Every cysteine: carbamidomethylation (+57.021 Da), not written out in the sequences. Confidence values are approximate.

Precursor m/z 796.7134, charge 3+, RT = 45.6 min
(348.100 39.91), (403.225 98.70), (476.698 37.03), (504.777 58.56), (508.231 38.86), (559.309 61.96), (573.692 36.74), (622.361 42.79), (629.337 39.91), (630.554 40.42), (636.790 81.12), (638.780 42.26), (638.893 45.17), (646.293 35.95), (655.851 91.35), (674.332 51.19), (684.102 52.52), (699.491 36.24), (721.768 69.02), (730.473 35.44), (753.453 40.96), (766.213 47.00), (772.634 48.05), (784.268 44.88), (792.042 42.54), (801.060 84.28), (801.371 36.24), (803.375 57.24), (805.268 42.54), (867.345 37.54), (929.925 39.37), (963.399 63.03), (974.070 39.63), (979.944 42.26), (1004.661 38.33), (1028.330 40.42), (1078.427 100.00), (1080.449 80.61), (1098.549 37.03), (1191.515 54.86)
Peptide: KIPSLNVDCAVLDCEDGVAANK
Confidence: 90%
Could also be: none close
Modifications: only the fixed ones
Theoretical neutral mass: 2387.1461 Da
Cleavages seen: 8 of 21
Stretches of unproven order: K1-A10, G17-V18, A19-K22
Matched peaks: 403.225 -> y4, 559.309 -> y6, 674.332 -> y7, 803.375 -> y8, 963.399 -> y9, 1078.427 -> y10, 1191.515 -> y11, 1098.549 -> b10, 655.851 -> b12^2, 636.790 -> y12-18^2

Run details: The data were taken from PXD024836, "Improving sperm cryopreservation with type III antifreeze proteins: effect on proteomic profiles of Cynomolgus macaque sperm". Recorded for this sample: organism: Macaca fascicularis; material: sperm. Proteolytic enzyme: trypsin. Recorded on timsTOF Pro.